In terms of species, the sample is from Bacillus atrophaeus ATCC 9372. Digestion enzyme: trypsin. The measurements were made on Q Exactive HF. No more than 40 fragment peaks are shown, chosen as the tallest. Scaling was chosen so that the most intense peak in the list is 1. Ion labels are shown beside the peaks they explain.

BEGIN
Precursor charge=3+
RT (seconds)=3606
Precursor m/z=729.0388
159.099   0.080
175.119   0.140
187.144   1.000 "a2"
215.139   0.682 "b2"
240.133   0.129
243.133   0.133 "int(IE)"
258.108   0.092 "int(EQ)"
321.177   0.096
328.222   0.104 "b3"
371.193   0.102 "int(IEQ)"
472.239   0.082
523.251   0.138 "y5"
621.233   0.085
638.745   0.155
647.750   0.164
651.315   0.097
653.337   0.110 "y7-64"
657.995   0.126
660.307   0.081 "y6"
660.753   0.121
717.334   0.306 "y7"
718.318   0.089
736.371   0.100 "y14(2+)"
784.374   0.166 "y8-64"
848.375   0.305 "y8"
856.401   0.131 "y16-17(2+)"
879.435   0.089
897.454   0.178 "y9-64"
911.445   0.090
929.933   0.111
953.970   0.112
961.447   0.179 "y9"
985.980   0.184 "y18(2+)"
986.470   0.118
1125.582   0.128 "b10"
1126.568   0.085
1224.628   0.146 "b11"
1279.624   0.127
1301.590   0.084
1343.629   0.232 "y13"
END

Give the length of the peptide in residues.
The peptide is 20 residues long.

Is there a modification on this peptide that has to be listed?
Yes, this peptide has oxidation on M18.

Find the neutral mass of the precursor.
2184.095 Da, obtained as 3 × (m/z − 1.00728).

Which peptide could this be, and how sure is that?
TIIEQEKPDAVIMGHTAM(+15.99)GK (confidence 99%)

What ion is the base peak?
The m/z 187.144 peak is a2, meaning the first 2 residues (TI), charge 1+, minus CO.

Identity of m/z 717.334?
m/z 717.334 = y7; the last 7 residues (GHTAMGK), charge 1+.